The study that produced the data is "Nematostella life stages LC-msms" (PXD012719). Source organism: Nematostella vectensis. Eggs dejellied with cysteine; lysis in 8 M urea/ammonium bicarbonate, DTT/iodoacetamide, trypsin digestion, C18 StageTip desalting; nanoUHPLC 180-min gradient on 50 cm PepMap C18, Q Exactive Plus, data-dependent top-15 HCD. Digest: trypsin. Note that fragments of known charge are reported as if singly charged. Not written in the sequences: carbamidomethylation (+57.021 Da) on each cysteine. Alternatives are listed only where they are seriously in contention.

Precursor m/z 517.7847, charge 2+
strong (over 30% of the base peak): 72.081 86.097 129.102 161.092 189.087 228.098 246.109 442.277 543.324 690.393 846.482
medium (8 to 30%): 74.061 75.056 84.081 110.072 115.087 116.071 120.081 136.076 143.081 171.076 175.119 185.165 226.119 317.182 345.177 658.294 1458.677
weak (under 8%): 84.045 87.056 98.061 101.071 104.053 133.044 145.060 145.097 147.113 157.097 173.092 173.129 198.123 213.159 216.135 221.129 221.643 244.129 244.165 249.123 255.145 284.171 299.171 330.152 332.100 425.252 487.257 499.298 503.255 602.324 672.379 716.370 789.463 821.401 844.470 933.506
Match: TSGVFTPVAR
Match confidence: 0.99
Also possible: none
Mods: none; Matched intensity: 69%; Backbone bonds with an ion: 6 of 9; Protein match: Uncharacterized protein (NEMVEDRAFT_v1g235305, A7SDG1); Location: 827-836; Precursor neutral mass: 1033.555 Da; Order not fixed by the main ion series: T1-S2, P7-A9
Annotation: 175.119 = y1 +R, 442.277 = y4 +PVA, 543.324 = y5 +T, 690.393 = y6 +F, 789.463 = y7 +V, 846.482 = y8 +G, 189.087 = b2 +TS, 246.109 = b3 +G, 345.177 = b4 +V, 425.252 = y4-NH3, 672.379 = y6-H2O, 171.076 = b2-H2O, 228.098 = b3-H2O, 74.061 = a1, 161.092 = a2, 317.182 = a4, 129.102 = int. GV-CO, 145.060 = int. SG, 157.097 = int. GV, 221.129 = int. FT-CO, 226.119 = int. SGV-H2O, 244.129 = int. SGV, 249.123 = int. FT, 72.081 = immonium V, 120.081 = immonium F